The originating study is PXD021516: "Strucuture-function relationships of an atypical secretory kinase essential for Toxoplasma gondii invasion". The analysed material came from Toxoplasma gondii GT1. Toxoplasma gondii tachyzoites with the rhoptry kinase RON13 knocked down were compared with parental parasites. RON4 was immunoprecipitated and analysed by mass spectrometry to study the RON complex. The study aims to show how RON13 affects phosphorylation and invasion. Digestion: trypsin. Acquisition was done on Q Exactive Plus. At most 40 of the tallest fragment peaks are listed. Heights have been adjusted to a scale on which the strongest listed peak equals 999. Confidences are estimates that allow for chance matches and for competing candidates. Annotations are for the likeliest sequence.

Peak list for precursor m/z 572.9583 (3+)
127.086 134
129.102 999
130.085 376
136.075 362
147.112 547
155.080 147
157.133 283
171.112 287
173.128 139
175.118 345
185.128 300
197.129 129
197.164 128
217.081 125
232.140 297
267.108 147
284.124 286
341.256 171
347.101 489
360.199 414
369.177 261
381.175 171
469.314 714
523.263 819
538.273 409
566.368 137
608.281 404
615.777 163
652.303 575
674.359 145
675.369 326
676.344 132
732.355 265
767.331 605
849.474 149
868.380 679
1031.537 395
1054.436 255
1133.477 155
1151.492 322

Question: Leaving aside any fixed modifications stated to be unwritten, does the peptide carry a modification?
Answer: No modification to report.

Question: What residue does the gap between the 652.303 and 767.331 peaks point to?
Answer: A residue mass of 115.027, that of aspartate (D), matches the observed gap of 115.028.

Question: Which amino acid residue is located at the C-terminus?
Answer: Arginine, symbol R.

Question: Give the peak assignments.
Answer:
127.09,int GP-CO
136.08,Imm-Y
155.08,int GP
157.13,int LA-CO
175.12,y1
185.13,int LA
217.08,int TD
232.14,y2
284.12,int PGE
341.26,b3
360.20,y3
381.18,int PPGE
469.31,b5
523.26,y4
566.37,b6
615.78,y11-H2O++
652.30,y5
767.33,y6
849.47,b9
868.38,y7
1054.44,y9
1133.48,y10-H2O
1151.49,y10

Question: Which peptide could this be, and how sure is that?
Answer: KVLAGPPGETDEYQGR (prob. 0.99)